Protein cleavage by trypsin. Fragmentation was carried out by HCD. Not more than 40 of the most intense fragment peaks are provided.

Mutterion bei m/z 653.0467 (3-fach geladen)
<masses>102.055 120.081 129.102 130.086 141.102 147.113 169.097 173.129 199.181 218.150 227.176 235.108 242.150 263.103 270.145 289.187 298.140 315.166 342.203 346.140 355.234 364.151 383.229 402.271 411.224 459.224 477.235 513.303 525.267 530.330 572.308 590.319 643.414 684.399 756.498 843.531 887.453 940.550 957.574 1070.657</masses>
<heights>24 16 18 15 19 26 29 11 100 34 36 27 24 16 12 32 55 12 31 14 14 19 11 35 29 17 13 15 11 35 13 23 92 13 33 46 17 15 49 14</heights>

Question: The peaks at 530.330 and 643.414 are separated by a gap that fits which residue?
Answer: Gap 113.084: leucine or isoleucine (L/I), residue mass 113.084.

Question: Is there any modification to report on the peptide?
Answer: None to report.

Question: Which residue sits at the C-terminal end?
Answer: That is lysine (K).

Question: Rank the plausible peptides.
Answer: LLDFTPAELNSLLQLAAK 90%

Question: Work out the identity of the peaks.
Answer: Imm-E at 102.06, Imm-F at 120.08, y1-H2O at 129.10, y1-NH3 at 130.09, int(PA-CO) at 141.10, y1 at 147.11, int(PA) at 169.10, a2 at 199.18, y2 at 218.15, b2 at 227.18, int(DF-CO) at 235.11, int(LQ) at 242.15, int(DF) at 263.10, int(TPA) at 270.15, y3 at 289.19, int(PAE) at 298.14, int(LNS) at 315.17, b3 at 342.20, int(DFT-H2O) at 346.14, int(LLQ) at 355.23, int(DFT) at 364.15, y4 at 402.27, int(PAEL) at 411.22, int(LDFT) at 477.24, y5-NH3 at 513.30, int(PAELN) at 525.27, y5 at 530.33, b5-H2O at 572.31, b5 at 590.32, y6 at 643.41, y13^2 at 684.40, y7 at 756.50, y8 at 843.53, b8 at 887.45, y9-NH3 at 940.55, y9 at 957.57, y10 at 1070.66

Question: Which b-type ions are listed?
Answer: b2, b3, b5 and b8.

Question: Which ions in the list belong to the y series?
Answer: y1, y2, y3, y4, y5, y6, y7, y8, y9, y10 and y13.